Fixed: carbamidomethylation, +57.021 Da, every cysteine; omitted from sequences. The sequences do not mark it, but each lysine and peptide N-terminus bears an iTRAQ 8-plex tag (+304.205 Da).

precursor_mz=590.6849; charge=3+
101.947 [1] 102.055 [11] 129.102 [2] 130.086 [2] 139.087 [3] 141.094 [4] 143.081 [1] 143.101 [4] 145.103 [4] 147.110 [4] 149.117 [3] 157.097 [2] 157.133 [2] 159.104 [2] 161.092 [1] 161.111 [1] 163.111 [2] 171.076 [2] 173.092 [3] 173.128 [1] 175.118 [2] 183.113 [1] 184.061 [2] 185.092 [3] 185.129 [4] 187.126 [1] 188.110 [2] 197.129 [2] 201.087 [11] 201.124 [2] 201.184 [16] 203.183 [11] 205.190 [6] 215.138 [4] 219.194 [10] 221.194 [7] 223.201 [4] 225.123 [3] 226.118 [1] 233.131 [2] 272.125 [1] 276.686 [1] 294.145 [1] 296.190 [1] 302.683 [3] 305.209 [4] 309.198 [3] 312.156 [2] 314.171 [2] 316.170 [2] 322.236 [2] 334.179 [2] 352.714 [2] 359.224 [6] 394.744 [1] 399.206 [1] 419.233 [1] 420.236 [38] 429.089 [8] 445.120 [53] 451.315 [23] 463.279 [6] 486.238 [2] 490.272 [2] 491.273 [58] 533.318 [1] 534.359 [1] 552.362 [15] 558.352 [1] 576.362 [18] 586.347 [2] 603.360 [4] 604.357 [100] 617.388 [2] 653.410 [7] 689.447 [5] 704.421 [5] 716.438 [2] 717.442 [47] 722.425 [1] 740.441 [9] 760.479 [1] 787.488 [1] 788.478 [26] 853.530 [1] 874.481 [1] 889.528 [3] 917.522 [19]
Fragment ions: 451.32 y1 +K; 552.36 y2 +T; 276.69 y2^2; 653.41 y3 +T; 740.44 y4 +S; 853.53 y5 +L; 420.24 b1 +D; 491.27 b2 +A; 604.36 b3 +L; 717.44 b4 +L; 788.48 b5 +A; 917.52 b6 +E; 534.36 y2-H2O; 722.43 y4-H2O; 586.35 b3-H2O; 463.28 a2; 576.36 a3; 689.45 a4; 760.48 a5; 889.53 a6; 157.13 int. AL-CO; 173.09 int. AE-CO; 173.13 int. LS-CO; 183.11 int. LS-H2O; 185.13 int. AL; 201.09 int. AE; 201.12 int. LS; 314.17 int. LAE; 102.06 E immonium; 305.21 whole tag
Call: DALLAELSTTK, probability 0.99
Formula: C64[13C]14H136N18[15N]2O25 | Calculated mass: 1769.0396 Da | Share of listed intensity explained: 65% | Source protein: Early endosome antigen 1 (Eea1, A0A8I6AIN6) | Location: 996-1006 | Stretches of unproven order: none

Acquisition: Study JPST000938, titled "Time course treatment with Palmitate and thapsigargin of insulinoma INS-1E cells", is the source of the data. Species of origin: Rattus rattus. Digested with trypsin. Run on LTQ Orbitrap Velos, fragmented with HCD.